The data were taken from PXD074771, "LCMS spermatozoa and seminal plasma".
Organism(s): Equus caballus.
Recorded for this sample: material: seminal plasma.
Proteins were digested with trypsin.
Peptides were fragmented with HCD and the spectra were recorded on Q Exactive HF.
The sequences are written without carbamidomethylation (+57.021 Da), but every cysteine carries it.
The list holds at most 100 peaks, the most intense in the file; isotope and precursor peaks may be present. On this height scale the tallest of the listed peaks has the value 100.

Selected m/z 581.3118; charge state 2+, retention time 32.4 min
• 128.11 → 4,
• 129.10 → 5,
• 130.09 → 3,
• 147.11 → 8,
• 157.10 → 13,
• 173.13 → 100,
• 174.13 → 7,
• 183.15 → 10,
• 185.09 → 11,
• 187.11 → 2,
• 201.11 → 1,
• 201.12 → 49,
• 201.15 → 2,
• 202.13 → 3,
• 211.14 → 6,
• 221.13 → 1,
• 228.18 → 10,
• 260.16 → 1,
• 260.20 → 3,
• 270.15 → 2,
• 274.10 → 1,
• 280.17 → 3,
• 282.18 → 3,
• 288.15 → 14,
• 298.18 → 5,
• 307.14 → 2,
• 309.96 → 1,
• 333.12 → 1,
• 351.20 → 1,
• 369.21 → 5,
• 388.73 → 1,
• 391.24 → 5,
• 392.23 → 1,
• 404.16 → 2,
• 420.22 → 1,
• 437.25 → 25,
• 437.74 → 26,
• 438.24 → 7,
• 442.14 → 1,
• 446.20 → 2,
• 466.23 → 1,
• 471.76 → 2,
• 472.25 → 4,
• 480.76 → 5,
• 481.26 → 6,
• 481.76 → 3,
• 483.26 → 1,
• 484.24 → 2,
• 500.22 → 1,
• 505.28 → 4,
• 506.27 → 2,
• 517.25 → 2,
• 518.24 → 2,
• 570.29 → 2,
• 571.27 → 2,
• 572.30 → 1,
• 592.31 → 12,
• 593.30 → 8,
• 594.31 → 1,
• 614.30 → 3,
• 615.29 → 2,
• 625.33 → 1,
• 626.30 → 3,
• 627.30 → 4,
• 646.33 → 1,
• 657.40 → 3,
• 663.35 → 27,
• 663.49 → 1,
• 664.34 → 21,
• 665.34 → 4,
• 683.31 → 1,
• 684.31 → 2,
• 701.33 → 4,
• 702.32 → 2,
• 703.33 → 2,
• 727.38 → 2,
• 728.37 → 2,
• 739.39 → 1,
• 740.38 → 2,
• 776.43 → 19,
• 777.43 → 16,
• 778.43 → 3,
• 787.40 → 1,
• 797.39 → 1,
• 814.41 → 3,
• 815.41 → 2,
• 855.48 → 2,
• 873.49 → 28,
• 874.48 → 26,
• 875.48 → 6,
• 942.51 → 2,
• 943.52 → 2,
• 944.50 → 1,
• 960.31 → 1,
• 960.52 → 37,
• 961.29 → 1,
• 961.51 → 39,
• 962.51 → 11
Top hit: TVSPLASNMLK as its M+1 isotope (70%); or TVSPLASN[Deamidated]MLK (10%)
Deamidation and a 13C precursor both add about 1 Da.
Precursor neutral mass: 1160.609 Da (M+1 peak)
Fragment annotation (first sequence):
mz,ion
129.10,y1-H2O
130.09,y1-NH3
147.11,y1
157.10,int SP-CO
173.13,a2
174.13,a2+i
183.15,int PL-CO
185.09,int SP
187.11,int VS
201.12,b2
202.13,b2+i
211.14,int PL
260.16,a3
260.20,y2
270.15,b3-H2O
280.17,int SPL-H2O
282.18,int PLA
288.15,b3
298.18,int SPL
333.12,int SNM
369.21,int SPLA
391.24,y3
404.16,int ASNM
437.25,y8^2
471.76,y9-H2O^2
472.25,y9-NH3^2
480.76,y9^2
481.26,y9^2+i
481.76,y9^2+2i
483.26,int PLASN
505.28,y4
592.31,y5
614.30,int PLASNM
663.35,y6
776.43,y7
855.48,y8-H2O
873.49,y8
942.51,y9-H2O
943.52,y9-H2O+i
960.52,y9